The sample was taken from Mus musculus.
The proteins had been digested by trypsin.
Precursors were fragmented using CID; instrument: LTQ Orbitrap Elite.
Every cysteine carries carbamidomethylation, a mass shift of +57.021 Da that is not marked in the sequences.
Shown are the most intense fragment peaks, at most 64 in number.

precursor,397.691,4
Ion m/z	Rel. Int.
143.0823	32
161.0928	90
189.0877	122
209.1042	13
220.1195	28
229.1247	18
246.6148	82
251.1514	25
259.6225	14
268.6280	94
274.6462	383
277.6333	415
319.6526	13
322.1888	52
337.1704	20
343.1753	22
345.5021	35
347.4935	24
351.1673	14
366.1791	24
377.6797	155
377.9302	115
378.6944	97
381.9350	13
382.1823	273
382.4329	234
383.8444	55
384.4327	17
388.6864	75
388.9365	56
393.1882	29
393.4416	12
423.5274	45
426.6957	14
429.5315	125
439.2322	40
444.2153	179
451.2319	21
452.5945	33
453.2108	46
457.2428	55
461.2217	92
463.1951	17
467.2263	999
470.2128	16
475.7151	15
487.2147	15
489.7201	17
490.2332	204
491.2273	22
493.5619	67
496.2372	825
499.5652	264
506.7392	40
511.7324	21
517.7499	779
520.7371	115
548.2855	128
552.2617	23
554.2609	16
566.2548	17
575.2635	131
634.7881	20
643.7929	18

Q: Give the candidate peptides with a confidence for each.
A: TSIHN[Deamidated]FMAHPEFR - 0.99

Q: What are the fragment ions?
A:
a2	161.09
b2	189.09
int. AH	209.10
b4^2+	220.12
int. IH	251.15
b5-H2O^2+	268.63
y4^2+	274.65
b5^2+	277.63
y2	322.19
y5^2+	343.18
y8^3+	345.50
b9^3+	347.49
b6^2+	351.17
int. IHN[Deamidated]	366.18
y6^2+	378.69
y9^3+	383.84
parent-H2O^4+	393.19
parent-H2O^4+ isotope	393.44
y10^3+	429.53
b4	439.23
y7^2+	444.22
y3	451.23
int. SIHN[Deamidated]	453.21
y11^3+	467.23
int. FMAH	487.21
y12^3+	496.24
b9-H2O^2+	511.73
y8^2+	517.75
b9^2+	520.74
y4	548.29
b5	554.26
y9-H2O^2+	566.25
y9^2+	575.26
y10-H2O^2+	634.79
y10^2+	643.79

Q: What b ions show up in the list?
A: b2, b4, b5, b6 and b9.

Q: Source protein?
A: Plasma membrane calcium-transporting ATPase 2 (Atp2b2, Q9R0K7), residues 1117 to 1129.

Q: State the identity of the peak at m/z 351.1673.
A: Identity of m/z 351.1673: b6^2+ - the first 6 residues (TSIHNF), charge 2+.

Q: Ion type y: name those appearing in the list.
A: y2, y3, y4, y5, y6, y7, y8, y9, y10, y11 and y12.